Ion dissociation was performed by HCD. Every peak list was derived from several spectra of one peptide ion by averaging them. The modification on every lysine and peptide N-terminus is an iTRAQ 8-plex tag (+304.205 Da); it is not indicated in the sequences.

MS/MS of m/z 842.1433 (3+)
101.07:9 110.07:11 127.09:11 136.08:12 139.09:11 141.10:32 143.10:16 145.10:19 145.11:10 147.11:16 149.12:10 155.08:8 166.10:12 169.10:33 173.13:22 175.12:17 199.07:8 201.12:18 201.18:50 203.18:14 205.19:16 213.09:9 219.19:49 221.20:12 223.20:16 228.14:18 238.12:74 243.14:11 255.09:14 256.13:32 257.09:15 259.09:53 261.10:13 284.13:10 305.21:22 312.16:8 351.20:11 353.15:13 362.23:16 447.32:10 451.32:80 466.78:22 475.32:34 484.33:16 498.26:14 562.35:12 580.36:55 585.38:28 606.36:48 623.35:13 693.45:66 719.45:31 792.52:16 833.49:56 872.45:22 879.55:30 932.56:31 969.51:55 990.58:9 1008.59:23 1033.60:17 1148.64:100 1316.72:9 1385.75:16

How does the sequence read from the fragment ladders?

The precursor m/z of 842.1433 at charge 3+ translates to a neutral mass of 2523.408 Da.

Start at 19.018 (water plus a proton) and follow the y series from the C-terminus:
y1 451.32: +432.30 = K(+304.21)
y2 580.36: +129.04 = E
y3 693.45: +113.09 = L/I
y4 792.52: +99.07 = V
y5 879.55: +87.03 = S
y6 1008.59: +129.04 = E
From the end of the y ladder to the whole peptide (MH+): 1515.83 = residues not identified by this step

Beginning at a proton (1.007), read the b ions from the N-terminus:
b1 362.23: +361.22 = G with the terminal +304.21
b2 475.32: +113.09 = L/I
b3 606.36: +131.04 = M
b4 719.45: +113.09 = L/I
b5 833.49: +114.04 = N
b6 932.56: +99.07 = V
b7 1033.60: +101.04 = T
b8 1148.64: +115.04 = D
b10 1316.72: +168.08 = a gap consistent with A + P

Joining the ladders at b 1316.72 and y 1008.59: 200.11 = a gap consistent with L/I + S, or T + V

These singly charged ions give only part of the sequence: GLMLNVTD[168.08][200.11]ESVLEK. L = Leu or Ile.

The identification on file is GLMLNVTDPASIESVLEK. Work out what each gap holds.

Gap 168.08 -> PA (168.090)
Gap 200.11 -> SI (200.116)
The peptide's calculated mass is 2523.408 Da.

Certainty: 0.99
Peak assignments:
m/z 1148.64: b8
m/z 451.32: y1
m/z 238.12: int. PAS-H2O
m/z 693.45: y3
m/z 833.49: b5
m/z 580.36: y2
m/z 606.36: b3
m/z 475.32: b2
m/z 169.10: int. PA
m/z 256.13: int. PAS
m/z 141.10: int. PA-CO
m/z 719.45: b4
m/z 932.56: b6
m/z 879.55: y5
m/z 1008.59: y6
m/z 173.13: int. VT-CO
m/z 305.21: tag ion
m/z 228.14: int. LN
m/z 201.12: int. VT
m/z 1033.60: b7
m/z 362.23: b1
m/z 792.52: y4
m/z 1385.75: b11-H2O
m/z 498.26: int. PASIE
m/z 562.35: y2-H2O
m/z 243.14: int. IE
m/z 447.32: a2
m/z 284.13: int. DPA
m/z 1316.72: b10
m/z 213.09: int. DP
m/z 990.58: y6-H2O